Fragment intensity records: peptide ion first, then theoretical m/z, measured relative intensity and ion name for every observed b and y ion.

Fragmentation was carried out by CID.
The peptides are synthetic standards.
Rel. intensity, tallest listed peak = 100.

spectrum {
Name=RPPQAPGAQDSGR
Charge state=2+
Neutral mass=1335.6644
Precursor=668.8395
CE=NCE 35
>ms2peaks
- 232.140(0.7) y2
- 254.161(6.3) b2
- 317.151(0.3) y6^2
- 319.172(78.7) y3
- 324.185(0.2) b6^2
- 351.214(0.3) b3
- 388.214(0.5) b8^2
- 394.188(2.0) y8^2
- 429.707(0.4) y9^2
- 434.199(3.3) y4
- 452.243(1.5) b9^2
- 479.272(5.7) b4
- 493.736(0.1) y10^2
- 509.757(0.6) b10^2
- 542.263(3.1) y11^2
- 550.310(12.6) b5
- 553.273(1.3) b11^2
- 562.258(0.9) y5
- 581.784(1.7) b12^2
- 590.789(27.5) y12^2
- 633.295(2.2) y6
- 647.362(4.8) b6
- 690.317(1.9) y7
- 704.384(2.2) b7
- 775.421(6.3) b8
- 787.369(11.3) y8
- 858.406(4.2) y9
- 903.480(6.7) b9
- 986.465(3.0) y10
- 1018.506(100.0) b10
- 1083.518(11.0) y11
- 1105.538(2.0) b11
- 1162.560(5.3) b12
- 1180.571(20.9) y12
}

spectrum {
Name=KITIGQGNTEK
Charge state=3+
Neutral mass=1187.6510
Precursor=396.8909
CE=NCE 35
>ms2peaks
- 138.581(0.1) y2^2
- 147.113(5.2) y1
- 172.121(1.1) b3^2
- 189.105(0.9) y3^2
- 242.186(10.2) b2
- 246.127(5.8) y4^2
- 257.173(9.6) b5^2
- 274.637(12.6) y5^2
- 276.155(2.7) y2
- 321.203(64.0) b6^2
- 338.667(39.0) y6^2
- 343.234(12.9) b3
- 349.713(25.3) b7^2
- 367.177(34.7) y7^2
- 377.203(13.9) y3
- 406.735(2.3) b8^2
- 423.719(7.8) y8^2
- 456.318(60.3) b4
- 457.259(18.2) b9^2
- 474.243(18.1) y9^2
- 491.246(12.6) y4
- 513.340(42.0) b5
- 521.780(10.3) b10^2
- 548.267(100.0) y5
- 641.398(9.6) b6
- 676.326(6.1) y6
- 698.420(1.7) b7
- 733.348(2.8) y7
- 812.462(0.4) b8
- 846.432(0.1) y8
}

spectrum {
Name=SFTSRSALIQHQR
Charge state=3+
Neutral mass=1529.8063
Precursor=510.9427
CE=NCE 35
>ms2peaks
- 152.092(0.1) y2^2
- 175.119(5.6) y1
- 220.622(4.4) y3^2
- 235.108(6.5) b2
- 284.651(1.5) y4^2
- 290.148(0.8) b5^2
- 303.178(11.8) y2
- 333.664(1.5) b6^2
- 336.155(1.5) b3
- 341.193(7.4) y5^2
- 369.182(2.1) b7^2
- 397.735(4.4) y6^2
- 423.187(2.0) b4
- 425.725(6.4) b8^2
- 433.254(4.2) y7^2
- 440.236(34.1) y3
- 476.770(2.5) y8^2
- 482.267(12.1) b9^2
- 546.296(1.6) b10^2
- 554.820(1.3) y9^2
- 568.295(38.3) y4
- 579.289(2.2) b5
- 598.336(13.4) y10^2
- 614.825(8.4) b11^2
- 648.860(100.0) y11^2
- 666.321(3.2) b6
- 678.855(21.9) b12^2
- 681.379(15.4) y5
- 722.394(4.2) y12^2
- 737.358(8.8) b7
- 794.463(2.5) y6
- 850.442(27.6) b8
- 865.500(2.2) y7
- 952.532(0.3) y8
- 963.526(7.5) b9
- 1091.584(3.4) b10
}

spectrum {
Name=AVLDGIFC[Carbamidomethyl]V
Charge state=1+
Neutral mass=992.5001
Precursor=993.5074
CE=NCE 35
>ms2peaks
- 278.117(0.7) y2
- 284.197(0.4) b3
- 399.224(7.9) b4
- 425.185(27.9) y3
- 456.245(18.9) b5
- 538.269(3.9) y4
- 569.329(66.7) b6
- 595.291(13.5) y5
- 710.318(28.1) y6
- 716.398(74.6) b7
- 823.402(67.1) y7
- 876.428(100.0) b8
- 922.470(1.2) y8
}

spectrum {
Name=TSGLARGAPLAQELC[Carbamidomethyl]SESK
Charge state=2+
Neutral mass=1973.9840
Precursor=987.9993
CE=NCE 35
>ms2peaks
- 359.193(5.4) b4
- 363.187(4.1) y3
- 406.225(0.8) b9^2
- 430.230(1.7) b5
- 450.219(17.9) y4
- 462.767(1.2) b10^2
- 498.285(3.0) b11^2
- 526.240(2.7) y9^2
- 562.315(2.5) b12^2
- 586.331(20.2) b6
- 610.250(35.7) y5
- 626.836(13.7) b13^2
- 631.308(0.7) y11^2
- 643.352(13.4) b7
- 683.378(3.6) b14^2
- 695.338(1.6) y13^2
- 714.389(100.0) b8
- 723.334(46.6) y6
- 763.393(4.6) b15^2
- 773.388(8.7) y14^2
- 808.907(3.5) y15^2
- 811.442(3.3) b9
- 852.377(31.5) y7
- 865.449(9.5) y16^2
- 871.431(7.6) b17^2
- 893.959(40.3) y17^2
- 914.947(11.1) b18^2
- 924.526(67.2) b10
- 980.435(7.8) y8
- 995.563(30.5) b11
- 1051.472(39.9) y9
- 1123.622(53.6) b12
- 1164.557(3.0) y10
- 1252.664(75.9) b13
- 1261.609(99.4) y11
- 1332.646(8.1) y12
- 1365.749(74.6) b14
- 1389.668(27.1) y13
- 1525.779(28.1) b15
- 1545.769(5.1) y14
- 1612.811(9.7) b16
- 1616.806(3.6) y15
- 1741.854(46.7) b17
- 1786.912(0.4) y17
- 1828.886(4.8) b18
}

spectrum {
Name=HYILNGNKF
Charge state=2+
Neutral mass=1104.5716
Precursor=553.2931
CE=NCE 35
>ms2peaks
- 166.086(12.8) y1
- 233.126(2.7) y4^2
- 264.152(1.0) b4^2
- 290.148(0.9) y5^2
- 294.181(7.3) y2
- 301.130(60.2) b2
- 321.174(4.5) b5^2
- 403.232(5.5) y7^2
- 406.706(10.8) b7^2
- 408.224(7.5) y3
- 414.214(39.0) b3
- 465.246(6.3) y4
- 470.754(100.0) b8^2
- 527.298(40.1) b4
- 579.289(10.8) y5
- 641.341(17.2) b5
- 692.373(20.6) y6
- 698.362(13.9) b6
- 805.457(64.0) y7
- 812.405(34.1) b7
- 940.500(17.2) b8
- 968.520(25.2) y8
}

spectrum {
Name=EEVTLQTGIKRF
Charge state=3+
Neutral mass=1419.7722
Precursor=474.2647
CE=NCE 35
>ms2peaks
- 166.086(0.4) y1
- 225.645(0.4) y3^2
- 259.092(1.1) b2
- 282.187(0.3) y4^2
- 310.698(1.7) y5^2
- 322.187(0.4) y2
- 358.161(0.4) b3
- 361.221(9.8) y6^2
- 425.251(50.5) y7^2
- 450.282(0.4) y3
- 459.209(0.2) b4
- 481.793(43.8) y8^2
- 532.317(100.0) y9^2
- 550.303(0.1) b10^2
- 563.366(0.2) y4
- 581.851(22.8) y10^2
- 620.388(0.5) y5
- 646.372(0.1) y11^2
- 721.436(1.0) y6
- 801.399(0.1) b7
- 849.494(0.1) y7
- 971.504(0.1) b9
}

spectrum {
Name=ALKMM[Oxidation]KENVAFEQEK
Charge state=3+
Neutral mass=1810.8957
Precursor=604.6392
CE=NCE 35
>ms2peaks
- 185.128(2.2) b2
- 267.132(0.2) y4^2
- 276.155(2.6) y2
- 296.153(0.3) b5^2
- 313.223(2.4) b3
- 340.666(2.3) y5^2
- 360.201(6.0) b6^2
- 376.185(1.8) y6^2
- 404.214(5.0) y3
- 424.722(6.1) b7^2
- 444.264(7.0) b4
- 481.744(7.8) b8^2
- 482.740(4.3) y8^2
- 531.278(22.7) b9^2
- 533.257(12.5) y4
- 547.262(4.8) y9^2
- 566.796(15.2) b10^2
- 591.299(8.6) b5
- 611.309(4.7) y10^2
- 640.331(2.9) b11^2
- 680.325(50.6) y5
- 684.827(19.7) y11^2
- 704.852(5.2) b12^2
- 719.394(15.7) b6
- 750.347(66.0) y12^2
- 751.362(100.0) y6
- 768.881(4.4) b13^2
- 814.395(56.5) y13^2
- 833.402(12.9) b14^2
- 848.437(2.4) b7
- 850.430(11.0) y7
- 870.937(1.4) y14^2
- 962.480(1.1) b8
- 964.473(9.2) y8
- 1061.548(2.9) b9
- 1093.516(3.6) y9
- 1132.585(0.6) b10
- 1221.611(1.4) y10
- 1279.654(0.2) b11
- 1368.646(0.1) y11
- 1408.696(0.2) b12
}

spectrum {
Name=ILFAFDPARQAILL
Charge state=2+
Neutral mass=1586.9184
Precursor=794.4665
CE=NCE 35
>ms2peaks
- 227.175(0.4) b2
- 245.186(6.8) y2
- 358.270(1.4) y3
- 374.244(1.3) b3
- 392.756(0.1) y7^2
- 429.307(0.5) y4
- 441.282(0.1) y8^2
- 445.281(1.9) b4
- 557.366(1.1) y5
- 572.330(0.1) y10^2
- 592.349(2.6) b5
- 681.382(2.0) y12^2
- 707.376(7.9) b6
- 713.467(1.8) y6
- 728.919(100.0) b13^2
- 737.924(0.7) y13^2
- 784.504(0.1) y7
- 804.429(0.1) b7
- 875.466(1.5) b8
- 881.557(9.9) y8
- 996.584(6.1) y9
- 1031.567(5.2) b9
- 1143.652(3.8) y10
- 1159.626(3.2) b10
- 1214.689(1.7) y11
- 1230.663(26.3) b11
- 1343.747(54.1) b12
- 1361.758(0.9) y12
- 1456.831(0.6) b13
}

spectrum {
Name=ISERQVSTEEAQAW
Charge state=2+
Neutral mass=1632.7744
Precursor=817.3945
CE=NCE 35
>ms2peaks
- 276.134(5.7) y2
- 330.166(0.6) b3
- 404.193(3.4) y3
- 475.230(3.3) y4
- 486.267(1.7) b4
- 515.762(0.7) b9^2
- 580.283(4.1) b10^2
- 604.273(3.8) y5
- 614.326(4.6) b5
- 615.802(9.4) b11^2
- 652.815(1.6) y11^2
- 679.831(37.4) b12^2
- 713.394(28.9) b6
- 715.350(100.0) b13^2
- 717.336(9.4) y12^2
- 733.315(4.3) y6
- 760.852(0.8) y13^2
- 800.426(8.4) b7
- 834.363(3.0) y7
- 901.474(10.7) b8
- 921.395(10.8) y8
- 1020.463(1.7) y9
- 1030.516(16.3) b9
- 1148.522(1.0) y10
- 1159.559(16.5) b10
- 1230.596(18.5) b11
- 1304.623(0.8) y11
- 1358.655(20.4) b12
- 1429.692(3.3) b13
- 1433.666(0.2) y12
- 1520.698(0.1) y13
}

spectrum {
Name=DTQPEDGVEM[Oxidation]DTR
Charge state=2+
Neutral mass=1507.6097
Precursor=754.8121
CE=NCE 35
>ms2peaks
- 217.082(0.3) b2
- 276.167(4.8) y2
- 345.140(5.3) b3
- 391.194(2.2) y3
- 412.184(0.1) y7^2
- 442.193(0.6) b4
- 534.219(0.2) y9^2
- 538.229(5.4) y4
- 571.236(1.9) b5
- 582.745(37.4) y10^2
- 646.775(18.3) y11^2
- 667.272(18.1) y5
- 686.263(7.0) b6
- 697.299(2.2) y12^2
- 743.284(0.7) b7
- 766.340(1.6) y6
- 823.361(16.3) y7
- 842.353(9.2) b8
- 938.388(8.6) y8
- 971.395(3.2) b9
- 1067.431(1.3) y9
- 1118.431(2.0) b10
- 1164.484(100.0) y10
- 1233.458(3.8) b11
- 1292.542(0.4) y11
- 1334.505(1.5) b12
}

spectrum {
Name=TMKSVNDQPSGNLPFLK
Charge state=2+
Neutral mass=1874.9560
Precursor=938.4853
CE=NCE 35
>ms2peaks
- 361.190(6.7) b3
- 407.265(2.2) y3
- 438.253(0.8) y8^2
- 448.222(4.2) b4
- 501.240(3.0) b9^2
- 504.318(39.0) y4
- 547.291(11.1) b5
- 550.809(0.6) y10^2
- 573.266(3.8) b11^2
- 608.322(1.2) y11^2
- 617.402(7.4) y5
- 630.288(7.0) b12^2
- 661.334(8.5) b6
- 665.344(1.2) y12^2
- 731.445(4.1) y6
- 735.356(3.2) b14^2
- 758.394(7.4) y14^2
- 776.361(53.6) b7
- 788.466(10.2) y7
- 808.891(7.1) b15^2
- 822.441(46.5) y15^2
- 865.433(13.7) b16^2
- 875.499(7.5) y8
- 904.419(31.3) b8
- 972.551(100.0) y9
- 1001.472(4.7) b9
- 1088.504(5.6) b10
- 1100.610(36.7) y10
- 1145.526(0.8) b11
- 1215.637(18.4) y11
- 1259.568(7.5) b12
- 1329.680(39.7) y12
- 1372.653(44.3) b13
- 1428.748(14.5) y13
- 1469.705(0.9) b14
- 1515.780(28.3) y14
- 1616.774(3.2) b15
- 1643.875(1.2) y15
- 1729.858(5.6) b16
}

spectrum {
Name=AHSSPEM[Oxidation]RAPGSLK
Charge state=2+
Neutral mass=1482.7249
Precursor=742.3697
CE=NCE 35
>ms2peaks
- 209.103(11.2) b2
- 260.197(5.4) y2
- 296.135(19.3) b3
- 347.229(12.0) y3
- 383.167(12.9) b4
- 404.250(4.5) y4
- 438.242(3.8) y8^2
- 456.703(4.1) b8^2
- 492.222(4.5) b9^2
- 501.303(59.2) y5
- 551.290(9.4) y10^2
- 569.259(3.8) b11^2
- 572.340(12.4) y6
- 594.806(9.7) y11^2
- 609.263(16.5) b6
- 612.775(16.4) b12^2
- 638.322(100.0) y12^2
- 669.317(65.4) b13^2
- 706.851(38.2) y13^2
- 728.441(18.9) y7
- 756.298(3.6) b7
- 875.477(29.9) y8
- 912.399(11.2) b8
- 983.436(58.9) b9
- 1004.519(2.3) y9
- 1080.489(2.0) b10
- 1101.572(56.4) y10
- 1137.511(8.5) b11
- 1188.604(37.5) y11
- 1224.543(6.1) b12
- 1275.636(53.9) y12
- 1337.627(5.4) b13
}

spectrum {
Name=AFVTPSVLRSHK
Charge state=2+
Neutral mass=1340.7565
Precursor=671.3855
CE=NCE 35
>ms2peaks
- 219.113(11.6) b2
- 284.172(2.1) y2
- 318.181(10.7) b3
- 370.232(0.7) y6^2
- 371.204(3.4) y3
- 419.229(21.3) b4
- 462.275(31.8) y8^2
- 486.287(1.9) b9^2
- 512.799(36.7) y9^2
- 516.282(1.6) b5
- 527.305(7.4) y4
- 529.803(1.9) b10^2
- 562.333(24.9) y10^2
- 598.333(11.1) b11^2
- 603.314(1.9) b6
- 635.867(9.2) y11^2
- 640.389(24.3) y5
- 702.382(3.2) b7
- 739.457(3.7) y6
- 815.466(1.3) b8
- 826.489(6.5) y7
- 923.542(100.0) y8
- 971.567(6.2) b9
- 1024.590(21.2) y9
- 1058.599(4.6) b10
- 1123.658(6.0) y10
- 1195.658(12.7) b11
}